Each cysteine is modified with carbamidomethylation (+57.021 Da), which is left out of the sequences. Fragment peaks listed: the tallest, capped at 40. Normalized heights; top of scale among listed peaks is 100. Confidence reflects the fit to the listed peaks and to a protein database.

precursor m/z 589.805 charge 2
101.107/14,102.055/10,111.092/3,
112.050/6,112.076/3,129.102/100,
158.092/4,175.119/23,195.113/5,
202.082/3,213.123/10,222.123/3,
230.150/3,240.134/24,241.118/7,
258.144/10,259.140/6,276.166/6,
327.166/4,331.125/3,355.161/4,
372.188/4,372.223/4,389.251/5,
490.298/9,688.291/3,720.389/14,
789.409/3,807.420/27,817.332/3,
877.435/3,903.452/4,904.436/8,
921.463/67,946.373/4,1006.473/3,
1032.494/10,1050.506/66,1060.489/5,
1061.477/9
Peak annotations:
a1	101.107
E immonium	102.055
y1-NH3	158.092
y1	175.119
internal-NS	202.082
a2	230.150
b2-H2O	240.134
b2-NH3	241.118
b2	258.144
y2-NH3	259.140
y2	276.166
internal-ENS	331.125
b3-NH3	355.161
b3	372.188
y3-NH3	372.223
y3	389.251
y4	490.298
y6	720.389
y7-H2O	789.409
y7	807.420
y8-NH3	904.436
y8	921.463
y9-H2O	1032.494
y9	1050.506
Possible sequences:
- KENSETTLTR, probability 0.99
Intensity explained: 66% | Backbone bonds with an ion: 8 of 9 | Protein match: Ladinin-1 (LAD1, O00515) | Order not fixed by the main ion series: E5-T6

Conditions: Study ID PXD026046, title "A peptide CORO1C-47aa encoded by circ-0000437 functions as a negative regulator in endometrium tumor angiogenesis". In terms of species, the sample is from Homo sapiens. Conditions of this sample: strain: Ishikawa; material: cells; treatment: anti-HA immunoprecipitation. Digestion: trypsin. MS2 spectra: HCD, acquired on LTQ Orbitrap Elite.